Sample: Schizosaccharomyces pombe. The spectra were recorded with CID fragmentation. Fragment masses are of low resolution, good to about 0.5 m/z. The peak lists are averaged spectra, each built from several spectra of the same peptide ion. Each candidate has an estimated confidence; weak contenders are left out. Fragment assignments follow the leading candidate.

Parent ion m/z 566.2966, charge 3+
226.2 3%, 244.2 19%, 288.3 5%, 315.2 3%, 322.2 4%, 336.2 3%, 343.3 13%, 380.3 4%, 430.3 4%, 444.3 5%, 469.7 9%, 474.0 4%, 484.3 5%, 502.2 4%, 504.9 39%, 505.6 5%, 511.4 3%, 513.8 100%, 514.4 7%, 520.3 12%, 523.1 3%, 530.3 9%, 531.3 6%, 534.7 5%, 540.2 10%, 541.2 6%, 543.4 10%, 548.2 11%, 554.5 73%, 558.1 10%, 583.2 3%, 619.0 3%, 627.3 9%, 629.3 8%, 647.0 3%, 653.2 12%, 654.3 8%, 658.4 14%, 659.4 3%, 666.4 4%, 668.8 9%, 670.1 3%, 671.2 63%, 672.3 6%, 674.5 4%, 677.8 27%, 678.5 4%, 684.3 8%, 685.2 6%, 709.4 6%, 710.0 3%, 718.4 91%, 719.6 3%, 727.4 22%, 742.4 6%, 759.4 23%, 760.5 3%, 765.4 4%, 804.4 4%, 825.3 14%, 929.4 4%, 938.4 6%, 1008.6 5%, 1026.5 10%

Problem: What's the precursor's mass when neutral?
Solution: With 1.00728 as the proton mass, (m/z − 1.00728) × 3 = 1695.868 Da.

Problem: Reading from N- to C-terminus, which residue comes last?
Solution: Lysine, written K.

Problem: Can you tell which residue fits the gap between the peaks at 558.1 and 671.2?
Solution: A residue mass of 113.1, that of leucine or isoleucine (L/I), matches the observed gap of 113.1.

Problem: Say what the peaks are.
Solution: 513.8 y10++, 718.4 b14-H2O++, 671.2 b6, 504.9 y10-H2O++, 677.8 b13++, 759.4 y7, 727.4 b14++, 244.2 y2, 658.4 y6, 825.3 b8, 343.3 y3, 653.2 b6-H2O, 520.3 b10++, 1026.5 y10, 543.4 y5, 540.2 b5-H2O, 558.1 b5, 469.7 b9++, 668.8 b13-H2O++, 627.3 b12++, 938.4 b9, 672.3 b6 iso1, 742.4 y7-NH3, 444.3 y4, 929.4 y9, 760.5 y7 iso1, 315.2 b3, 659.4 y6 iso1

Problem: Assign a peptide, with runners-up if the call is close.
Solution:
1. QGEQDIPGLTDVTVPK - near certain, 99%

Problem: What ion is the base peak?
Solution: The identity of the m/z 513.8 peak is y10++: the last 10 residues (PGLTDVTVPK), charge 2+.

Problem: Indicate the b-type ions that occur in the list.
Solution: b3, b5, b6, b8, b9, b10, b12, b13 and b14.